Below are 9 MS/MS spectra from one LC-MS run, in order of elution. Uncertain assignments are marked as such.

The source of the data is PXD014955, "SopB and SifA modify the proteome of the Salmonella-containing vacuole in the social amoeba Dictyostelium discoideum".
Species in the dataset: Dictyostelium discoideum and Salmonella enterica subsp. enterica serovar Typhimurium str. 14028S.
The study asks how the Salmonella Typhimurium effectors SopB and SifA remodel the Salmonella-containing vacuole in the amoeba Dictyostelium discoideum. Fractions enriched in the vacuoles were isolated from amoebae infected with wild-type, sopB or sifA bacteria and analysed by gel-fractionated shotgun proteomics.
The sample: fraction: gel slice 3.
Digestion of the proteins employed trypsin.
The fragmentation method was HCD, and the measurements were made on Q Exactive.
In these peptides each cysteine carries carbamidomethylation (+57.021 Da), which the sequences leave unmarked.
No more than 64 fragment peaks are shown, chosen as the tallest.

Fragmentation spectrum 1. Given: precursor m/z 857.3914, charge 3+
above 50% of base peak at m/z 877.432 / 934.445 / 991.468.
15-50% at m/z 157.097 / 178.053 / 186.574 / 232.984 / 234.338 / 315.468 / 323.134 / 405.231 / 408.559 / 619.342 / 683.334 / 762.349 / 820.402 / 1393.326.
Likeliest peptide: SPSSPNLTSSSPSSSSSGGGGGSGGSTAVK as its M+2 isotope
Assignment confidence: toss-up, 55%
Runners-up: SPSSPN(deam)LTSSSPSSSSSGGGGGSGGSTAVK as its M+1 isotope (long shot, 5%); none of these (toss-up, 40%)
Fragment annotation (best match): y11 877.432, y13 991.468, y12 934.445, y7 619.342, y19(2+) 762.349, y10 820.402, b7 683.334, a2 157.097

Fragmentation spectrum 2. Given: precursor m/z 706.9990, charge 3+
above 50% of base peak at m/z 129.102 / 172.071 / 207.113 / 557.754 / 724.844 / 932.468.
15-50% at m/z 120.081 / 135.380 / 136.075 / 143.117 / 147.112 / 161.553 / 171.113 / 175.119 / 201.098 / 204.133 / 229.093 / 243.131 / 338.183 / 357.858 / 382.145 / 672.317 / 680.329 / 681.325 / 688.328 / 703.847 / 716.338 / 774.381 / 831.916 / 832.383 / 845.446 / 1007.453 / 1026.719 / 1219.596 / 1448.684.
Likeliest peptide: NGGGGGGGGVGGDSSLSNDEALKR as its M+1 isotope
Assignment confidence: very likely, 90%
Runners-up: nothing close
PTMs: none | Calculated monoisotopic mass: 2116.9734 Da | Protein: Formin-H (forH, Q54N00) | Species: Dictyostelium discoideum | Order taken from the database: N1-G2, G11-L16, N18-K23
Fragment annotation: y14(2+) 724.844, b2 172.071, y8 932.468, y1 175.119, y14 1448.684, b6-H2O 382.145, b3 229.093, y15(2+) 774.381, y7 845.446, y14-NH3(2+) 716.338, a3 201.098

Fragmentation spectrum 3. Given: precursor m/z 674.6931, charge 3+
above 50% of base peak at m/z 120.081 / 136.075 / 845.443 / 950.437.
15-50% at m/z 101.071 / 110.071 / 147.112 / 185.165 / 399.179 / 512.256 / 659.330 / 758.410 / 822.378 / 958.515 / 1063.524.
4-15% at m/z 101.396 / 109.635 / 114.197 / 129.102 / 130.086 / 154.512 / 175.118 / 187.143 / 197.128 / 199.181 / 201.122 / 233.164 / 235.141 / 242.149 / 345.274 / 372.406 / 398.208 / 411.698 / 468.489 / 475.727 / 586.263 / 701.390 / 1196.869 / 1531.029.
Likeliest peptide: NFHIFYQLLSGANQQLK as its M+1 isotope
Assignment confidence: near certain, 99%
Runners-up: nothing close
PTMs: none | Calculated monoisotopic mass: 2020.0530 Da | Protein: Myosin ID heavy chain (myoD, P34109) | Species: Dictyostelium discoideum | Order taken from the database: N1-H3, A12-L16
Fragment annotation: y8 845.443, imm Y 136.075, imm F 120.081, b7 950.437, y7 758.410, b4 512.256, b8 1063.524, b5 659.330, b3 399.179, imm Q 101.071, b6 822.378, imm H 110.071, y9 958.515, y1 147.112, y1-H2O 129.102, y1-NH3 130.086, y6 701.390, b6(2+) 411.698, b7(2+) 475.727, internal QL 242.149, internal LS 201.122

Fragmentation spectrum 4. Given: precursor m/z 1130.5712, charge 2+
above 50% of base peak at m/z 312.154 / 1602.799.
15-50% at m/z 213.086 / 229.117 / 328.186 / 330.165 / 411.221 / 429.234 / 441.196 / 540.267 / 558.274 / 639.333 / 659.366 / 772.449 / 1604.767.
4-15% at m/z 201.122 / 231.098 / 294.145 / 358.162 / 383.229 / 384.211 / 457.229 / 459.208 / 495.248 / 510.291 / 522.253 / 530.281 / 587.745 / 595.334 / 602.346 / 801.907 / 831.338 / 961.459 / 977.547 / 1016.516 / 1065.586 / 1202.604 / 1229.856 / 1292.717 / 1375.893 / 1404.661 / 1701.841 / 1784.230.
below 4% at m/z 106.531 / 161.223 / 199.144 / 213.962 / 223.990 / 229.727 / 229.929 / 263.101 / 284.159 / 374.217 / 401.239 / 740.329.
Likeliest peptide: ETVVEVPTTTWEDIGGLEGVK as its M+1 isotope
Assignment confidence: near certain, 99%
Runners-up: nothing close
PTMs: none | Calculated monoisotopic mass: 2258.1318 Da | Protein: Cell division cycle protein 48 (cdcD, P90532) | Species: Dictyostelium discoideum | Order taken from the database: E1-T2, P7-T10, E12-D13, G16-K21
Fragment annotation: y15 1602.799, b3-H2O 312.154, b5-H2O 540.267, b4 429.234, b3 330.165, b5 558.274, internal VE 229.117, b4-H2O 411.221, internal VVE 328.186, y8 772.449, y7 659.366, b2-H2O 213.086, b6-H2O 639.333, y15(2+) 801.907, a5 530.281, y6 602.346, y11 1202.604, internal TV 201.122, y10 1016.516, b2 231.098, y16 1701.841, internal EDI 358.162, internal VV 199.144, a4 401.239

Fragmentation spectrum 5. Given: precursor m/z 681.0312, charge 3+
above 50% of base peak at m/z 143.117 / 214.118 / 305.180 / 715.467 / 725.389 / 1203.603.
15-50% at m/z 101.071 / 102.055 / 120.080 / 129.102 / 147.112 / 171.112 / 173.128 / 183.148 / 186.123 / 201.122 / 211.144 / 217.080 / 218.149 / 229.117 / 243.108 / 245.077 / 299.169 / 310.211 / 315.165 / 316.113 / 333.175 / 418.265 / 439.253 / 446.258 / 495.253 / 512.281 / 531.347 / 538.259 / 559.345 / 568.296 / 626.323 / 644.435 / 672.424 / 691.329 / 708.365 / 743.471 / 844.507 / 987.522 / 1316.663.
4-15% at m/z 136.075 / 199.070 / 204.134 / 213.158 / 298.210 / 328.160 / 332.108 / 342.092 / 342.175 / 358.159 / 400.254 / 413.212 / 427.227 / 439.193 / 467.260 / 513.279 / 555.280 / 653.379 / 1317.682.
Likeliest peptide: GIQNVNVLS(fo)EDEALLLSAK
Assignment confidence: likely, 70%
Runners-up: none of these (long shot, 30%)
Fragment annotation: a2 143.117, y3 305.180, y11 1203.603, y7 715.467, b7 725.389, internal NV 214.118, y6 644.435, internal S(fo)E 245.077, y5 531.347, y2-NH3 201.122, b5 512.281, y4 418.265, b7-NH3 708.365, internal NV-CO 186.123, y1 147.112, imm E 102.055, imm Q 101.071, b2 171.112, y1-H2O 129.102, y2 218.149, internal QN 243.108, b6 626.323, b5-NH3 495.253, internal DEA 316.113, y8 844.507, internal S(fo)E-CO 217.080, internal LS(fo) 229.117, b3 299.169, internal QNV 342.175, y4-H2O 400.254, internal VL 213.158, b4 413.212, internal NVNV 427.227, internal LS(fo)E 358.159, internal NVN 328.160, internal ALL 298.210

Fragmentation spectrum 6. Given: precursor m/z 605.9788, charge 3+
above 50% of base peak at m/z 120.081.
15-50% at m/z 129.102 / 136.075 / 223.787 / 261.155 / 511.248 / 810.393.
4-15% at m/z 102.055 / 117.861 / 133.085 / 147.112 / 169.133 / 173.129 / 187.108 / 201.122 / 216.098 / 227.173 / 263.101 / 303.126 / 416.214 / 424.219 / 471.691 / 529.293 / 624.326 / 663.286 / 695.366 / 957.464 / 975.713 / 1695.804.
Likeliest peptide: LSSQISEIFDAISYNK as its M+1 isotope
Assignment confidence: near certain, 99%
Runners-up: nothing close
PTMs: none | Calculated monoisotopic mass: 1813.9098 Da | Protein: Aminopeptidase (psaB, Q55CY7) | Species: Dictyostelium discoideum | Order taken from the database: L1-S2, S3-Q4, S6-I8
Fragment annotation: imm F 120.081, y4 511.248, y1-H2O 129.102, imm Y 136.075, y2 261.155, y7 810.393, y6 695.366, y1 147.112, b4 416.214, b2 201.122, y5 624.326, y8 957.464, y3 424.219, internal FD 263.101, b5 529.293, imm E 102.055, internal SSQ 303.126, internal SQ 216.098, a2 173.129

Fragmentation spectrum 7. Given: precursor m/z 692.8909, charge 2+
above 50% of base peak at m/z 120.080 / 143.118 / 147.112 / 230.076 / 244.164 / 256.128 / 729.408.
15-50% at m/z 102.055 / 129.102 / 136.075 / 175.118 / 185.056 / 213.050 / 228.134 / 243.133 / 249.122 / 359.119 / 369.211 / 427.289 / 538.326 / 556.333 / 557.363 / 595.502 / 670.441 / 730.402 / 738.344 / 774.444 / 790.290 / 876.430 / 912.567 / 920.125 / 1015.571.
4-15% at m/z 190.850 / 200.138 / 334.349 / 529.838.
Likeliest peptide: DNELELISLLPK as its M+1 isotope
Assignment confidence: near certain, 99%
Runners-up: nothing close
PTMs: none | Calculated monoisotopic mass: 1382.7657 Da | Protein: SAC3/GANP family protein (DDB_G0277813, Q54Z61) | Species: Dictyostelium discoideum | Order taken from the database: D1-N2, E5-L6, S8-L10
Fragment annotation: y2 244.164, b2 230.076, y1 147.112, b3 359.119, y1-H2O 129.102, b2-NH3 213.050, y5 557.363, y8 912.567, internal LISL 427.289, y6 670.441, imm E 102.055

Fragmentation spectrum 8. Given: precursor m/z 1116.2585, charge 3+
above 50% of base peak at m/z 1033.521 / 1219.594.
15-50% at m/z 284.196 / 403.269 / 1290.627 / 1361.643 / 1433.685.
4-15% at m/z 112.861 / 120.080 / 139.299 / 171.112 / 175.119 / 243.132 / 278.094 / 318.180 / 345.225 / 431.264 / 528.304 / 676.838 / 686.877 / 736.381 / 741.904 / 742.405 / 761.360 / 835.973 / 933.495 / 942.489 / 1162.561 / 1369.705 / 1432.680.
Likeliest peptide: IGLFPIVVHGGGPQLNAELAAAGEPAEYVEGLR as its M+2 isotope
Assignment confidence: very likely, 85%
Runners-up: none of these (long shot, 15%)
PTMs: none | Calculated monoisotopic mass: 3343.7565 Da | Protein: Bifunctional protein argC, mitochondrial (argC, Q54M18) | Species: Dictyostelium discoideum | Order taken from the database: I1-G2, P5-Q14, L15-A17, E18-L19, P25-E30, G31-L32
Fragment annotation: y9 1033.521, y11 1219.594, y12 1290.627, y13 1361.643, b3 284.196, y14 13C 1433.685, a4 403.269, y14 1432.680, y10 1162.561, y3 345.225, b14(2+) 686.877, internal EL 243.132, b4 431.264, internal GLF 318.180, imm F 120.080, y1 175.119, b17(2+) 835.973, b2 171.112

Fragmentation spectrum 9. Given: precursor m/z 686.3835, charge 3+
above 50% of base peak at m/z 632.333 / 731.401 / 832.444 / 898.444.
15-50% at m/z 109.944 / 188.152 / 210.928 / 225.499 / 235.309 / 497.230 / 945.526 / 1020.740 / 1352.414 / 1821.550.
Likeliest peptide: LPDIATATDLVLTVTNELR as its M+2 isotope
Assignment confidence: very likely, 90%
Runners-up: nothing close
PTMs: none | Calculated monoisotopic mass: 2054.1259 Da | Protein: Probable cytoplasmic aconitate hydratase (aco1, Q54X73) | Species: Dictyostelium discoideum | Order taken from the database: L1-D9, L10-V11, T15-R19
Fragment annotation: y7 832.444, b9 898.444, y6 731.401, y5 632.333, y8 945.526